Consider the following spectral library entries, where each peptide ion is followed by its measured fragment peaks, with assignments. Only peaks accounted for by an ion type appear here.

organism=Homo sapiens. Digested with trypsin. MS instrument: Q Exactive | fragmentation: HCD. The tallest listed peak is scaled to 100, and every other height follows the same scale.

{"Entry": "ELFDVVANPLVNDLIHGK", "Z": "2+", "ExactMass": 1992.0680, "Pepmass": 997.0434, "peak_list": [[110.072, 71, "imm. H"], [120.081, 90, "imm. F"], [129.103, 11, "y1-H2O"], [187.108, 11, "y2-NH3"], [195.088, 19, "int HG"], [199.143, 6, "int VV"], [204.135, 22, "y2"], [215.103, 15, "int DV"], [215.139, 46, "a2"], [225.123, 10, "b2-H2O"], [229.118, 12, "int DL"], [243.134, 52, "b2"], [263.103, 55, "int FD"], [283.140, 13, "int ANP"], [314.171, 21, "int DVV"], [323.183, 18, "y3-H2O"], [341.193, 70, "y3"], [362.171, 25, "int FDV"], [372.190, 20, "b3-H2O"], [376.187, 20, "int LFD"], [424.256, 10, "int NPLV"], [454.279, 20, "y4"], [475.254, 10, "int LFDV"], [487.219, 60, "b4-H2O"], [505.228, 46, "b4"], [539.283, 14, "int PLVND"], [567.363, 22, "y5"], [576.304, 33, "a5"], [586.287, 23, "b5-H2O"], [604.296, 35, "b5"], [682.386, 12, "y6"], [703.366, 6, "b6"], [796.428, 29, "y7"], [895.490, 13, "y8"], [1105.635, 100, "y10"], [1219.678, 38, "y11"], [1290.711, 52, "y12"], [1389.783, 30, "y13"]]}
Match confidence: 99%

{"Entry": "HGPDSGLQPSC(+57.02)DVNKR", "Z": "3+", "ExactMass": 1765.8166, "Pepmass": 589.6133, "peak_list": [[101.071, 48, "imm. Q"], [110.071, 39, "imm. H"], [133.043, 4, "imm. C(cam)"], [157.097, 10, "int PS-CO"], [167.093, 5, "a2"], [175.119, 23, "y1"], [185.055, 21, "int DS-H2O"], [185.091, 10, "int PS"], [195.087, 21, "b2"], [203.066, 11, "int DS"], [213.087, 9, "int PD"], [226.118, 4, "int QP"], [303.214, 6, "y2"], [332.656, 8, "b7²⁺"], [357.139, 4, "int GPDS"], [396.193, 7, "y6²⁺"], [407.165, 7, "b4"], [417.257, 9, "y3"], [439.711, 8, "y7²⁺"], [460.149, 5, "int PSC(+57.02)D"], [476.187, 5, "b5-H2O"], [488.237, 35, "y8²⁺"], [516.326, 22, "y4"], [533.208, 26, "b6-H2O"], [543.259, 7, "y9-H2O²⁺"], [543.755, 14, "y9-NH3²⁺"], [551.220, 75, "b6"], [631.352, 13, "y5"], [636.307, 19, "a7"], [646.291, 12, "b7-H2O"], [664.303, 56, "b7"], [775.333, 4, "b8-NH3"], [791.379, 21, "y6"], [792.364, 32, "b8"], [861.383, 4, "y7-NH3"], [878.414, 25, "y7"], [958.443, 6, "b10-H2O"], [975.465, 100, "y8"], [1086.490, 9, "y9-NH3"]]}
Match confidence: 99%

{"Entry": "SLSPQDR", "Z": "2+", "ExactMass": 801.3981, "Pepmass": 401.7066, "peak_list": [[101.071, 3, "imm. Q"], [112.087, 2, "imm. R-NH3"], [157.097, 5, "int SP-CO"], [158.092, 1, "y1-NH3"], [167.081, 2, "int SP-H2O"], [173.128, 100, "a2"], [175.119, 20, "y1"], [185.092, 3, "int SP"], [198.123, 1, "int PQ-CO"], [201.123, 26, "b2"], [226.118, 3, "int PQ"], [249.617, 3, "y4-NH3²⁺"], [258.132, 24, "y4²⁺"], [270.144, 1, "b3-H2O"], [288.155, 2, "b3"], [290.146, 5, "y2"], [292.642, 4, "y5-H2O²⁺"], [301.648, 3, "y5²⁺"], [341.144, 2, "int PQD"], [418.204, 10, "y3"], [428.180, 2, "int SPQD"], [498.229, 3, "y4-NH3"], [515.256, 35, "y4"], [584.278, 2, "y5-H2O"], [585.261, 3, "y5-NH3"], [602.288, 47, "y5"], [715.373, 1, "y6"]]}
Match confidence: 99%

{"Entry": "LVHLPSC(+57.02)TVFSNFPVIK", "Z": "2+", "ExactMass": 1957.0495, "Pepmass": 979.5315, "peak_list": [[110.071, 43, "imm. H"], [120.081, 12, "imm. F"], [129.102, 6, "y1-H2O"], [130.086, 3, "y1-NH3"], [147.113, 5, "y1"], [169.134, 5, "int PV-CO"], [185.164, 3, "a2"], [197.128, 7, "int PV"], [201.123, 5, "int TV"], [223.155, 17, "int HL-CO"], [237.134, 3, "int VH"], [251.150, 22, "int HL"], [260.196, 8, "y2"], [310.211, 4, "int PVI"], [332.207, 11, "b3-H2O"], [350.218, 100, "b3"], [435.307, 9, "a4"], [456.317, 17, "y4"], [463.302, 17, "b4"], [545.239, 3, "int PSC(+57.02)TV"], [603.387, 4, "y5"], [692.305, 2, "int PSC(+57.02)TVF"], [717.431, 2, "y6"], [804.463, 4, "y7"], [951.532, 5, "y8"], [1355.658, 2, "b12"], [1477.732, 2, "y13-H2O"], [1478.730, 2, "y13-NH3"], [1495.756, 25, "y13"], [1608.831, 3, "y14"]]}
Match confidence: 99%

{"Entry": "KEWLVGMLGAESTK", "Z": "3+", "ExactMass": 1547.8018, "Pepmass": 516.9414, "peak_list": [[101.071, 8, "int GA-CO"], [102.055, 7, "imm. E"], [104.053, 40, "imm. M"], [129.066, 12, "int GA"], [129.102, 19, "y1-H2O"], [130.086, 8, "y1-NH3"], [147.113, 14, "y1"], [159.092, 4, "y3-H2O²⁺"], [161.074, 5, "int GM-CO"], [171.113, 5, "int LG"], [189.069, 4, "int GM"], [201.087, 4, "int AE"], [230.150, 6, "a2"], [240.134, 5, "b2-H2O"], [242.149, 3, "int LGA"], [248.160, 15, "y2"], [258.108, 6, "int GAE"], [258.145, 11, "b2"], [272.176, 5, "int WL-CO"], [300.171, 8, "int WL"], [316.129, 3, "int EW"], [335.192, 26, "y3"], [345.140, 3, "int GAES"], [353.189, 3, "y7²⁺"], [444.224, 4, "b3"], [446.226, 8, "y4-H2O"], [464.235, 13, "y4"], [529.316, 4, "a4"], [535.271, 13, "y5"], [540.286, 3, "b4-NH3"], [557.310, 19, "b4"], [574.281, 5, "y6-H2O"], [592.293, 100, "y6"], [628.378, 3, "a5"], [656.376, 4, "b5"], [685.404, 5, "a6"], [695.388, 7, "b6-H2O"], [705.376, 33, "y7"], [713.397, 29, "b6"], [816.442, 4, "a7"], [844.436, 20, "b7"], [893.437, 9, "y9"]]}
Match confidence: 99%